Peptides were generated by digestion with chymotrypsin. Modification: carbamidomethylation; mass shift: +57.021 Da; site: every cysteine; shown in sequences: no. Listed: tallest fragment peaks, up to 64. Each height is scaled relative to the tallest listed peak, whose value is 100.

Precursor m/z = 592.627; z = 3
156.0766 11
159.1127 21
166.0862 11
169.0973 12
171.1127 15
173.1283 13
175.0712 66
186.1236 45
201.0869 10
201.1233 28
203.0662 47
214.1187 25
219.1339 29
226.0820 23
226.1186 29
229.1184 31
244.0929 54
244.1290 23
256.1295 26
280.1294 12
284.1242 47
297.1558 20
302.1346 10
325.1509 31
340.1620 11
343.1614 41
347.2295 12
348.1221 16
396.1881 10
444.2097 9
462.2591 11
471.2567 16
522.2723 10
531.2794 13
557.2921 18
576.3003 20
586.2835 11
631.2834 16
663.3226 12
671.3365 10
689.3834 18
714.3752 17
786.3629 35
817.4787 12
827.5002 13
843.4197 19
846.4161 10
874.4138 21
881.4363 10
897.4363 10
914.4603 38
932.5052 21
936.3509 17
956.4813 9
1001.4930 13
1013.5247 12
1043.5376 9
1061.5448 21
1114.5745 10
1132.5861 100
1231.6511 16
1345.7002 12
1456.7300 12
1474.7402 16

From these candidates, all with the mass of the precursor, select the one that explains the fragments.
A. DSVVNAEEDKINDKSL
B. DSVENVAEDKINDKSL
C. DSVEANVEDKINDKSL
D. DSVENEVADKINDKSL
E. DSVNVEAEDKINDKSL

Candidate B, DSVENVAEDKINDKSL.

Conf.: secure
Peak annotations: 171.1127 = int(VA), 175.0712 = a2, 186.1236 = int(NV-CO), 201.0869 = int(AE), 201.1233 = y2-H2O, 203.0662 = b2, 214.1187 = int(NV), 219.1339 = y2, 226.0820 = int(EN-H2O), 229.1184 = int(VE), 244.0929 = int(EN), 244.1290 = int(DK), 284.1242 = b3-H2O, 302.1346 = b3, 325.1509 = int(VEN-H2O), 343.1614 = int(VEN), 347.2295 = y3, 444.2097 = int(AEDK), 462.2591 = y4, 471.2567 = int(DKIN), 522.2723 = y9-H2O 2+, 531.2794 = y9 2+, 576.3003 = y5, 689.3834 = y6, 817.4787 = y7, 932.5052 = y8, 1043.5376 = y9-H2O, 1061.5448 = y9, 1114.5745 = y10-H2O, 1132.5861 = y10, 1231.6511 = y11, 1345.7002 = y12, 1456.7300 = y13-H2O, 1474.7402 = y13